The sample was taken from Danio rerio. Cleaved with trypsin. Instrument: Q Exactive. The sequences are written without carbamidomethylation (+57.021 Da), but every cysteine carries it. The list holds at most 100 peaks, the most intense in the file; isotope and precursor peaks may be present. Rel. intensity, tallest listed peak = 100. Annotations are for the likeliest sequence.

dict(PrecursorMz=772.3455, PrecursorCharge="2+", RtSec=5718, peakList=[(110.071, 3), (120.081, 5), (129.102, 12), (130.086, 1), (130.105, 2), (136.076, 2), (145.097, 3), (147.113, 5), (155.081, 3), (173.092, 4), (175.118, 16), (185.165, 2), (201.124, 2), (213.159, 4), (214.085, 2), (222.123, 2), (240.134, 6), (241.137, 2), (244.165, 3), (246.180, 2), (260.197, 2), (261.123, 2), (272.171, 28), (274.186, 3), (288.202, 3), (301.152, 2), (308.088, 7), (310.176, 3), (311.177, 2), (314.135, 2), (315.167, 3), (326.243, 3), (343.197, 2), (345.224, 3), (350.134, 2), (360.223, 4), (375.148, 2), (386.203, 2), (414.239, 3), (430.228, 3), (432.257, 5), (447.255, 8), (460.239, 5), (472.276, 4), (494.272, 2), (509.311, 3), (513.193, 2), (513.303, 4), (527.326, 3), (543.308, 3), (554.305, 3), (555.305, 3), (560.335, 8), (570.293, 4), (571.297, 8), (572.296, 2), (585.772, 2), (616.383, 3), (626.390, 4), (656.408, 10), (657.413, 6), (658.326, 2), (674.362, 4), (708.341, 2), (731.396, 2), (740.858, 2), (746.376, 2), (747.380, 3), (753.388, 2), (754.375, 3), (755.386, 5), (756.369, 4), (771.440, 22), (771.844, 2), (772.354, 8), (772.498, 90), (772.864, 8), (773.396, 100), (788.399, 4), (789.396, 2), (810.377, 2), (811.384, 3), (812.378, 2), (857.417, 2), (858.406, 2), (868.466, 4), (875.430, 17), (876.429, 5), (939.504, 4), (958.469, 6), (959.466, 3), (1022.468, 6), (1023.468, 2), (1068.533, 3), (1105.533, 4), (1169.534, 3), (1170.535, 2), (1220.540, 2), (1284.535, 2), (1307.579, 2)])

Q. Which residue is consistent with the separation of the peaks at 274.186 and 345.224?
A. The gap equals 71.038 and corresponds to alanine (A), which has a residue mass of 71.037.

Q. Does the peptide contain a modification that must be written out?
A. Yes, oxidation on M6.

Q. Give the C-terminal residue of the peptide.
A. That is arginine (R).

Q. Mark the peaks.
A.
- y1, 175.118
- y2, 274.186
- y3, 345.224
- y4, 432.257
- y6, 674.362
- y7, 788.399
- y8, 875.430
- y9, 1022.468
- y10, 1169.534
- b2, 173.092
- b4, 375.148
- y8-H2O, 857.417
- y8-NH3, 858.406
- y9-CH4SO, 958.469
- y10-CH4SO, 1105.533
- b2-H2O, 155.081
- a2, 145.097
- internal-SDF, 350.134
- internal-QSAV, 386.203
- imm. F, 120.081
- y7 isotope, 789.396
- y8 isotope, 876.429
- y9-CH4SO isotope, 959.466
- y9 isotope, 1023.468
- y10 isotope, 1170.535

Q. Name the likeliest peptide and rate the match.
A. ATSDFM[Oxidation]SNNQSAVR
Confidence: 0.99

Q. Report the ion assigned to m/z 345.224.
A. You are looking at y3 at m/z 345.224, which corresponds to the last 3 residues (AVR), charge 1+.

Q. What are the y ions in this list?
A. y1, y2, y3, y4, y6, y7, y8, y9 and y10.

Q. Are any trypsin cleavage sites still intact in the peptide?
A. No missed sites.

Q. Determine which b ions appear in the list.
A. b2 and b4.